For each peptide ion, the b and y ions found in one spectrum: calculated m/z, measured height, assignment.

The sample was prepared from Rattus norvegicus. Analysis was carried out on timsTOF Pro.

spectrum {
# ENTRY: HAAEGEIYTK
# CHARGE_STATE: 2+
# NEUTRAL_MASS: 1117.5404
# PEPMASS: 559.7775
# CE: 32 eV
# MZ,RelativeIntensity,ion
248.160,30.22,y2+
280.140,53.47,b3+
409.183,27.32,b4+
411.224,59.86,y3+
466.204,45.92,b5+
524.308,31.40,y4+
595.247,100.00,b6+
653.350,27.32,y5+
708.331,77.93,b7+
710.372,26.17,y6+
839.415,15.70,y7+
871.394,38.38,b8+
910.452,40.70,y8+
972.442,23.25,b9+
981.489,75.59,y9+
}

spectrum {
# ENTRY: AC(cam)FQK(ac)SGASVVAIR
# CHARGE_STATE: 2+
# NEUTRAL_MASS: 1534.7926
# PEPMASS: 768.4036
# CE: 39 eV
# MZ,RelativeIntensity,ion
232.075,70.46,b2+
359.240,100.00,y3+
379.143,34.33,b3+
458.309,74.71,y4+
507.202,42.77,b4+
557.377,36.13,y5+
644.409,39.16,y6+
677.308,54.20,b5+
715.446,31.32,y7+
764.340,65.67,b6+
772.468,37.35,y8+
859.500,80.13,y9+
892.398,12.65,b8+
1029.605,47.58,y10+
1078.499,49.39,b10+
1157.664,26.51,y11+
1248.604,56.01,b12+
1304.732,16.87,y12+
}

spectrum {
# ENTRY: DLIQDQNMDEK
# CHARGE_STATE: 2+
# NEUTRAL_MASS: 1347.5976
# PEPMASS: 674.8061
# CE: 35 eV
# MZ,RelativeIntensity,ion
391.182,30.76,y3+
522.223,38.45,y4+
713.346,8.65,b6+
764.324,31.74,y6+
879.351,100.00,y7+
1007.410,36.55,y8+
1120.494,15.38,y9+
}

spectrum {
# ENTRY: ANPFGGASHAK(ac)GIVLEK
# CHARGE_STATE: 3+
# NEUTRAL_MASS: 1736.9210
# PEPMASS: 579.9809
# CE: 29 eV
# MZ,RelativeIntensity,ion
283.140,52.20,b3+
389.239,44.02,y3+
488.308,38.04,y4+
518.811,45.12,y9++
562.327,45.65,y10++
597.846,45.65,y11++
601.392,32.62,y5+
626.356,19.57,y12++
654.867,72.80,y13++
658.413,48.36,y6+
728.401,53.27,y14++
776.928,100.00,y15++
828.519,29.88,y7+
833.949,44.02,y16++
899.556,26.10,y8+
1036.615,49.46,y9+
}

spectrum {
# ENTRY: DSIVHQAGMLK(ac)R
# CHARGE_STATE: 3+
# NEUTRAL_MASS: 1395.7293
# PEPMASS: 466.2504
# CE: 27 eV
# MZ,RelativeIntensity,ion
345.224,30.52,y2+
458.309,41.77,y3+
491.766,60.11,y8++
541.300,68.55,y9++
552.278,48.83,b5+
589.349,41.77,y4+
597.842,52.10,y10++
641.358,82.62,y11++
646.370,64.31,y5+
680.336,41.31,b6+
717.408,100.00,y6+
751.373,21.13,b7+
808.395,23.01,b8+
845.466,67.63,y7+
939.435,27.71,b9+
982.525,15.03,y8+
}

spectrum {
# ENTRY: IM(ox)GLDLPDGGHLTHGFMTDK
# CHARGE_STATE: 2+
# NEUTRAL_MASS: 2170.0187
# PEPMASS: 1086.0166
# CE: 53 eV
# MZ,RelativeIntensity,ion
546.259,89.31,b5+
641.296,64.06,y5+
659.343,60.21,b6+
698.318,52.44,y6+
985.466,100.00,b10+
1243.589,23.30,y11+
1300.610,41.75,y12+
1336.657,20.39,b13+
}

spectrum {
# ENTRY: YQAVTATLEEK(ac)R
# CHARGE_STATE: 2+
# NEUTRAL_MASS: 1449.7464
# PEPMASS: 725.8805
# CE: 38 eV
# MZ,RelativeIntensity,ion
292.129,100.00,b2+
345.224,67.38,y2+
363.166,64.21,b3+
462.235,69.48,b4+
474.267,65.28,y3+
603.310,65.28,y4+
634.320,61.04,b6+
716.394,53.66,y5+
817.441,87.35,y6+
888.479,26.32,y7+
989.526,52.64,y8+
1088.595,45.26,y9+
1159.632,25.27,y10+
1287.690,36.84,y11+
}

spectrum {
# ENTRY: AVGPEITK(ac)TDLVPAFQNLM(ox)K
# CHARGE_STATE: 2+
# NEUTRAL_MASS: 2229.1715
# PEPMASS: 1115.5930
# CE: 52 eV
# MZ,RelativeIntensity,ion
294.148,29.52,y2+
407.232,30.71,y3+
454.230,17.16,b5+
521.275,24.40,y4+
567.314,72.61,b6+
649.334,25.61,y5+
668.361,47.00,b7+
796.402,18.37,y6+
838.467,18.98,b8+
867.439,16.26,y7+
939.515,18.68,b9+
964.492,100.00,y8+
1054.542,11.75,b10+
1063.560,16.87,y9+
1167.626,11.44,b11+
1176.645,16.87,y10+
1266.694,24.69,b12+
1291.672,17.47,y11+
1392.719,16.56,y12+
1434.784,7.83,b14+
1562.825,10.85,y13+
1581.852,11.44,b15+
1663.872,2.71,y14+
}

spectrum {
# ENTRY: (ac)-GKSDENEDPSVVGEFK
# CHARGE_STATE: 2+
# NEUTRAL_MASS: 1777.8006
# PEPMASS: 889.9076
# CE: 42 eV
# MZ,RelativeIntensity,ion
228.134,38.38,b2+
294.181,64.45,y2+
315.166,72.02,b3+
423.224,30.32,y3+
430.193,40.75,b4+
480.245,100.00,y4+
559.236,31.76,b5+
579.314,63.53,y5+
673.279,41.70,b6+
678.382,47.39,y6+
765.414,27.03,y7+
802.321,94.34,b7+
862.467,76.76,y8+
917.348,67.77,b8+
977.494,28.91,y9+
1014.401,23.22,b9+
1101.433,21.33,b10+
1106.536,19.91,y10+
1200.501,27.95,b11+
1220.579,23.22,y11+
1299.570,24.65,b12+
1349.622,4.74,y12+
1464.649,28.44,y13+
1485.634,18.01,b14+
1551.681,9.48,y14+
1632.702,5.21,b15+
}

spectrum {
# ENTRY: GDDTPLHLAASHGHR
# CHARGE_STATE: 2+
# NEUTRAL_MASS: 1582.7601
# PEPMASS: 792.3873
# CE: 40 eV
# MZ,RelativeIntensity,ion
369.199,40.77,y3+
389.130,100.00,b4+
486.183,18.44,b5+
506.258,49.51,y4+
593.290,68.95,y5+
599.267,55.32,b6+
664.327,44.65,y6+
735.365,99.02,y7+
736.326,62.16,b7+
848.449,94.19,y8+
849.410,72.80,b8+
920.447,66.99,b9+
985.507,19.42,y9+
991.484,72.80,b10+
1098.592,44.65,y10+
1195.644,32.03,y11+
}

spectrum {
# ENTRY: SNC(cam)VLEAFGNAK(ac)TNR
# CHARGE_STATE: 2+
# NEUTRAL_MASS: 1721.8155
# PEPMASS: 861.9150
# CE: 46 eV
# MZ,RelativeIntensity,ion
362.113,48.75,b3+
390.210,41.33,y3+
461.181,38.84,b4+
560.315,85.94,y4+
574.265,37.18,b5+
631.352,42.97,y5+
703.308,42.14,b6+
745.395,41.33,y6+
774.345,42.14,b7+
802.417,100.00,y7+
921.413,21.48,b8+
949.485,50.39,y8+
1020.522,47.92,y9+
1149.565,57.03,y10+
1262.649,58.69,y11+
1333.620,8.26,b12+
1361.717,48.75,y12+
}